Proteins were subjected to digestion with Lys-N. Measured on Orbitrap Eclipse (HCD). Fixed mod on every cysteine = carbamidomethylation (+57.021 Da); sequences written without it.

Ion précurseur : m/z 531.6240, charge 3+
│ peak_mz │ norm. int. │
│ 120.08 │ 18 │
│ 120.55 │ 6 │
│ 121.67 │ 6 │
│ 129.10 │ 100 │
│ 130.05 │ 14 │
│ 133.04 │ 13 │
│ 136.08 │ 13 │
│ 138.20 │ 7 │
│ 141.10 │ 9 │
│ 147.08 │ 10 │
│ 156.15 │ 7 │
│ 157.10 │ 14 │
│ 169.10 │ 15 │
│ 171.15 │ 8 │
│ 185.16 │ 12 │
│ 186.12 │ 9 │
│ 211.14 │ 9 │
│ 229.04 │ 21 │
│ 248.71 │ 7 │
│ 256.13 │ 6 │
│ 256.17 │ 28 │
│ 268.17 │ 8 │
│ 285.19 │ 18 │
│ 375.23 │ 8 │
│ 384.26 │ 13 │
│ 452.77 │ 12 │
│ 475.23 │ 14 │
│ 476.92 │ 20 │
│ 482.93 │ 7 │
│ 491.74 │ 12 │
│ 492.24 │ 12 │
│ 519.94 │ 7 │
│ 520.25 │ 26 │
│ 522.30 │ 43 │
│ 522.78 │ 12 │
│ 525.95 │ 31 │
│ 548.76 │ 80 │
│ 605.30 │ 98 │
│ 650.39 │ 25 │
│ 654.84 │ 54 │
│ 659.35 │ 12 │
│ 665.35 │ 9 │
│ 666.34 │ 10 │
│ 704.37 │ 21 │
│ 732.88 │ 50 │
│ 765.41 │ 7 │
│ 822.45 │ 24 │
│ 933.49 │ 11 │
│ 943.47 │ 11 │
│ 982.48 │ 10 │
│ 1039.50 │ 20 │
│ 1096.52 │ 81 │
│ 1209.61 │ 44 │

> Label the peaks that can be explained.
Imm-F (120.08), internal-GV-CO (129.10), Imm-C(cam) (133.04), internal-GV (157.10), b2-NH3 (169.10), b2 (186.12), internal-GVV (256.17), b3-NH3 (268.17), b3 (285.19), b4 (384.26), y8(2+) (491.74), y8(2+)+i (492.24), y9(2+) (520.25), y4 (522.30), precursor-NH3(3+) (525.95), y10(2+) (548.76), y11(2+) (605.30), y5 (650.39), y12(2+) (654.84), y13(2+) (704.37), y14(2+) (732.88), y6 (765.41), y7 (822.45), b10 (943.47), y8 (982.48), y9 (1039.50), y10 (1096.52), y11 (1209.61)

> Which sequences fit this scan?
KGVVLGGCGDKSIRF (confidence 0.99)

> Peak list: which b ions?
b2, b3, b4 and b10.

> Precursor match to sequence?
By calculation the m/z is 531.6241, which means an error of -0.2 ppm.